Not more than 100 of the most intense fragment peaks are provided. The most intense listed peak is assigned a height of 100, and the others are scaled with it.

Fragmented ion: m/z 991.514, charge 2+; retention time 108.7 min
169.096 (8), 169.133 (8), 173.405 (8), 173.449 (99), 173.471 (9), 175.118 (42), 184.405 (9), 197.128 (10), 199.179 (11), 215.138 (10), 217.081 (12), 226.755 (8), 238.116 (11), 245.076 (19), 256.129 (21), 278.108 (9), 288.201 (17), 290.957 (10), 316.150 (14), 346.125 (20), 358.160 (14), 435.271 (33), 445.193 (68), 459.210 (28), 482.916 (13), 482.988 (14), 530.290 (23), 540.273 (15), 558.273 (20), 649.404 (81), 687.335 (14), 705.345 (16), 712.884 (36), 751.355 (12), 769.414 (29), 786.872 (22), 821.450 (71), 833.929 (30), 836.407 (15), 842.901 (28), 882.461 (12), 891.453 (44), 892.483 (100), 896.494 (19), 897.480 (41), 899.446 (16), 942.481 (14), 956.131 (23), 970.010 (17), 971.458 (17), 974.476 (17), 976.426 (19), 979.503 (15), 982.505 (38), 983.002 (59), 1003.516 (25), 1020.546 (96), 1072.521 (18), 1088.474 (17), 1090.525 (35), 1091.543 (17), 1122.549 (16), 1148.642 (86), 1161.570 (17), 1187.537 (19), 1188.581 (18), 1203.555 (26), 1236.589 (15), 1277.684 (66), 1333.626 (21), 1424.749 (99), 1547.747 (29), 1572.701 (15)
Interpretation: VTDEIFEKQAGDTLFLR, probability 99%
Modifications: none
Elemental formula: C89H140N22O29
Calculated mass: 1981.0157 Da
Share of listed intensity explained: 66%
Backbone bonds with an ion: 13 of 16
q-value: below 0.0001
Protein: Anaerobic sulfite reductase subunit AsrB (asrB, A0ABV1DC31)
Observed mass: 1981.013 Da
Peak annotations:
175.118  y1
197.128  TL-18 internal
215.138  TL internal
217.081  TD internal
245.076  DE internal
288.201  y2
316.150  b3
346.125  TDE internal
358.160  DEI internal
435.271  y3
445.193  b4
459.210  TDEI internal
540.273  b5-18
558.273  b5
649.404  y5
687.335  b6-18
705.345  b6
712.884  y12(2+)
769.414  y13(2+)
821.450  y7
833.929  y14(2+)
882.461  y15-18(2+)
891.453  y15(2+)
892.483  y8
982.505  precursor-18(2+)
983.002  precursor-17(2+)
1003.516  y9-17
1020.546  y9
1072.521  b9-18
1090.525  b9
1148.642  y10
1161.570  b10
1277.684  y11
1333.626  b12
1424.749  y12
1547.747  b14

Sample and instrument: Sample details: material: cell lysate; treatment: vehicle (DMSO); time: 4 h. The digest was prepared with trypsin. Mass spectrometer used: Orbitrap Fusion.